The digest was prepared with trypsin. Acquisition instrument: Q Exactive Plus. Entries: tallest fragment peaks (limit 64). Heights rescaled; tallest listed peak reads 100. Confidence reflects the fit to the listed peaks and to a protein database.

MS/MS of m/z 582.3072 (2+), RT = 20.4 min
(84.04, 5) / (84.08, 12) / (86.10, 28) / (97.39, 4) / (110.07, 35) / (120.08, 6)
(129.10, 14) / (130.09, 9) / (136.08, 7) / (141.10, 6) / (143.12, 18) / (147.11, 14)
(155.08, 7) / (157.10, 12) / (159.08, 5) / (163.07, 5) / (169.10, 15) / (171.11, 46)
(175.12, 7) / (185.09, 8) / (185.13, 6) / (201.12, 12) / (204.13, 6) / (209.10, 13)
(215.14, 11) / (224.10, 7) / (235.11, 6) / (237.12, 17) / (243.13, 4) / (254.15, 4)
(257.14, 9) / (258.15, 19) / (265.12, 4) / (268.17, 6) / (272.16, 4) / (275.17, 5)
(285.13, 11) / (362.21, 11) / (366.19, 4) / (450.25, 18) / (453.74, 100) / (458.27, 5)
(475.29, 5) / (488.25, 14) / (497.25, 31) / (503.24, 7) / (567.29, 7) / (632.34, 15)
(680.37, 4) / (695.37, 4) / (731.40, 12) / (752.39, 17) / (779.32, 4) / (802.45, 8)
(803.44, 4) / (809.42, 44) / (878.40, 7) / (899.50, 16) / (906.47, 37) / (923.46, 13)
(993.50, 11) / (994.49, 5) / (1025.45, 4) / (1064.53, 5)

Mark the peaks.
147.11 (y1 +K), 204.13 (y2 +G), 275.17 (y3 +A), 362.21 (y4 +S), 475.29 (y5 +L), 695.37 (y7 +GY), 752.39 (y8 +G), 809.42 (y9 +G), 906.47 (y10 +P), 453.74 (y10^2), 993.50 (y11 +S), 497.25 (y11^2), 171.11 (b2 +VA), 258.15 (b3 +S), 129.10 (y1-18), 130.09 (y1-17), 488.25 (y11-18^2), 143.12 (a2), 155.08 (internal PG), 157.10 (internal SP-28), 159.08 (internal AS), 185.09 (internal SP), 201.12 (internal LS), 254.15 (internal LSA-18), 272.16 (internal LSA), 84.08 (K-17 immonium), 86.10 (L/I immonium), 136.08 (Y immonium)

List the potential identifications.
VASPGGGYLSAGK (99%)

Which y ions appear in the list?
y1, y2, y3, y4, y5, y7, y8, y9, y10 and y11.

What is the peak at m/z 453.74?
Ion y10^2 is the peak at m/z 453.74: the last 10 residues (PGGGYLSAGK), charge 2+.